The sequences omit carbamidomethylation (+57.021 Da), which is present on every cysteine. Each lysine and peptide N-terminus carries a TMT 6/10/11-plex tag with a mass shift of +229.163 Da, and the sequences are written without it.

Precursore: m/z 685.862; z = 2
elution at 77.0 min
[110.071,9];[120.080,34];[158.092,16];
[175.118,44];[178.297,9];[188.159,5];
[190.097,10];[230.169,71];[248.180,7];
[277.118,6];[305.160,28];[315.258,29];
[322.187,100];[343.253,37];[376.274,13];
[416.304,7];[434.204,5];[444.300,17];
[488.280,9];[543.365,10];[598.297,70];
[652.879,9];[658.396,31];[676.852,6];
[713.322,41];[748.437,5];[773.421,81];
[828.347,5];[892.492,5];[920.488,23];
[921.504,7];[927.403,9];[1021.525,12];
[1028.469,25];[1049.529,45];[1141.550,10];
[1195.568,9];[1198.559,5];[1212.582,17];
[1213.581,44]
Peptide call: LTVDDFEFR
Estimated confidence: 99%
Modified residues: only the fixed ones
Elemental formula: C60[13C]4H96N13[15N]O19
Theoretical neutral mass: 1369.7081 Da
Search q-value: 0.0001
Neutral mass: 1369.709 Da
Order not shown by the fragments: none
Annotated peaks: {"175.12": "y_1", "322.19": "y_2", "598.30": "y_4", "713.32": "y_5", "828.35": "y_6", "1028.47": "y_8", "343.25": "b_1", "444.30": "b_2", "543.37": "b_3", "658.40": "b_4", "773.42": "b_5", "920.49": "b_6", "1049.53": "b_7", "158.09": "y_1-NH3", "305.16": "y_2-NH3", "434.20": "y_3-NH3", "315.26": "a_1", "416.30": "a_2", "892.49": "a_6", "676.85": "p-H2O++", "277.12": "FE internal", "120.08": "F immonium", "230.17": "whole tag"}

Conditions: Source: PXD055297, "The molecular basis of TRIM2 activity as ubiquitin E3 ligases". Species listed for the study: Homo sapiens and Mus musculus. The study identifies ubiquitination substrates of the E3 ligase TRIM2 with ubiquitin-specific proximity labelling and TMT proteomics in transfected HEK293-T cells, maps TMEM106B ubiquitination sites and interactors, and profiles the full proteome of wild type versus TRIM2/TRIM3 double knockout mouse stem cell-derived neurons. Peptides were produced with trypsin as the protease. Precursors were fragmented using HCD.